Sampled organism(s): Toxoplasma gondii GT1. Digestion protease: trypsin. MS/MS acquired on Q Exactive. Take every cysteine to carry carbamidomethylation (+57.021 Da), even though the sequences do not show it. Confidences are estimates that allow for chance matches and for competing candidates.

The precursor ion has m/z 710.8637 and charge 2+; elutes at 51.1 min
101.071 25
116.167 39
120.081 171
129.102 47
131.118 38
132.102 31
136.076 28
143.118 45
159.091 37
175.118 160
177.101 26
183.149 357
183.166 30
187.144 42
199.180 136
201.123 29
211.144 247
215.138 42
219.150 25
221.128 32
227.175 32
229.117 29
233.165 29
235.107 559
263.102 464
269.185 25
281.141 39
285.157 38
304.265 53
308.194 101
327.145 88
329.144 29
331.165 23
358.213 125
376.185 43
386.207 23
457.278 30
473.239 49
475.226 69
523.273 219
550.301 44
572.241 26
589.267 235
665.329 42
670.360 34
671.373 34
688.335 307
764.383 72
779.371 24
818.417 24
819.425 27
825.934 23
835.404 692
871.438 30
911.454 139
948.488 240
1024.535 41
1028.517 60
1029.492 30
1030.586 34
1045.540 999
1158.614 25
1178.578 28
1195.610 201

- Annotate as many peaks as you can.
  y9 (1045.540), y7 (835.404), a2 (235.107), b2 (263.102), int LP-CO (183.149), y6 (688.335), int LP (211.144), y8 (948.488), y5 (589.267), y9(2+) (523.273), Imm-F (120.081), y1 (175.118), int FLP (358.213), y4 (475.226), y9-NH3 (1028.517), b4 (473.239), b3 (376.185), int VNA (285.157), int PLFV (457.278), y5-NH3 (572.241), y10 (1158.614)

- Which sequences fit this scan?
  - DFLPLFVNANDR 99%

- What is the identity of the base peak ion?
  That peak, m/z 1045.540, is y9: the last 9 residues (PLFVNANDR), charge 1+.

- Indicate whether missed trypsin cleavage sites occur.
  None were missed.

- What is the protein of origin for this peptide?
  Carbamoylphosphate synthetase (TGGT1_215260, S7UPU1), residues 412 to 423.

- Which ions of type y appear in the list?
  y1, y4, y5, y6, y7, y8, y9 and y10.